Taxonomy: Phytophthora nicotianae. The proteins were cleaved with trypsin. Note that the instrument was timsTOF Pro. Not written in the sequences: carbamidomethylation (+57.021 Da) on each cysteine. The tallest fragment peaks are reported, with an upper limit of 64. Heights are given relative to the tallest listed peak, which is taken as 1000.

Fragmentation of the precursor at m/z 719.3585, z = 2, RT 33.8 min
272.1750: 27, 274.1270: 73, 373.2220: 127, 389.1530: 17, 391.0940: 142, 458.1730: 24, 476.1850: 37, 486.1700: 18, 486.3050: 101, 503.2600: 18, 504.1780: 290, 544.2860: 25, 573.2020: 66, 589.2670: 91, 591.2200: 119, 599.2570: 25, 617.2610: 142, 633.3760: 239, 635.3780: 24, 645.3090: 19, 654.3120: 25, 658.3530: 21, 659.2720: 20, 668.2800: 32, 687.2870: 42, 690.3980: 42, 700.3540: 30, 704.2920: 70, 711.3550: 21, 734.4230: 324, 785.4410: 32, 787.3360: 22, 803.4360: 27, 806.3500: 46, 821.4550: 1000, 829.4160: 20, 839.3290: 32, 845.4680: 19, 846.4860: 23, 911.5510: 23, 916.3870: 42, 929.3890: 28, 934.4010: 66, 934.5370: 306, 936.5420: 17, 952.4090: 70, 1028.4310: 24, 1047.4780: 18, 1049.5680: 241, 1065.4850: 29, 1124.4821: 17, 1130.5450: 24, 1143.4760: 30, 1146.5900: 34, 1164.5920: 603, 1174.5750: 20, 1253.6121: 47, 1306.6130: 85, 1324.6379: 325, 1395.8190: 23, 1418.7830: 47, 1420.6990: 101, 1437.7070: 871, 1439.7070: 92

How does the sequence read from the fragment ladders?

The neutral mass calculated from the precursor m/z 719.3585 and charge 2+ is 1436.702 Da.

y series, read from the C-terminus, starting from water plus a proton (19.018):
y2 272.1750: +253.1572 = a mass that would fit P + R
y3 373.2220: +101.0470 = T
y4 486.3050: +113.0830 = L/I
y5 633.3760: +147.0710 = F
y6 734.4230: +101.0470 = T
y7 821.4550: +87.0320 = S
y8 934.5370: +113.0820 = L/I
y9 1049.5680: +115.0310 = D
y10 1164.5920: +115.0240 = D
y11 1324.6379: +160.0459 = C(+57.02)
What remains between the final y ion and the whole peptide (MH+)? 113.07 = L/I

b series, reading in from the N-terminus, initial value a proton (1.007):
b2 274.1270: +273.1197 = a mass that would fit C(+57.02) + L/I, or S + W
b3 389.1530: +115.0260 = D
b4 504.1780: +115.0250 = D
b5 617.2610: +113.0830 = L/I
b6 704.2920: +87.0310 = S
b8 952.4090: +248.1170 = a mass that would fit F + T
b9 1065.4850: +113.0760 = L/I
From the final b ion to the full peptide (MH+, water subtracted): 354.21 = unidentified residues

So far the sequence reads LCDDLSTFLT[253.1572 Da], with masses in place of the unread parts. Leu and Ile weigh the same, so both are written L.

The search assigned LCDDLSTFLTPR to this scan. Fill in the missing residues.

- PR: calculated 253.154, observed 253.1572
Its calculated mass is 1436.697 Da, and the precursor gives 1436.702.

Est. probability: 0.99
Peaks accounted for: [(272.1750, "y2"), (274.1270, "b2"), (373.2220, "y3"), (389.1530, "b3"), (391.0940, "internal CDD"), (476.1850, "a4"), (486.1700, "b4-18"), (486.3050, "y4"), (504.1780, "b4"), (589.2670, "a5"), (599.2570, "b5-18"), (617.2610, "b5"), (633.3760, "y5"), (654.3120, "y11-17^2"), (704.2920, "b6"), (734.4230, "y6"), (787.3360, "b7-18"), (803.4360, "y7-18"), (821.4550, "y7"), (934.4010, "b8-18"), (934.5370, "y8"), (952.4090, "b8"), (1047.4780, "b9-18"), (1049.5680, "y9"), (1065.4850, "b9"), (1146.5900, "y10-18"), (1164.5920, "y10"), (1306.6130, "y11-18"), (1324.6379, "y11"), (1437.7070, "p")]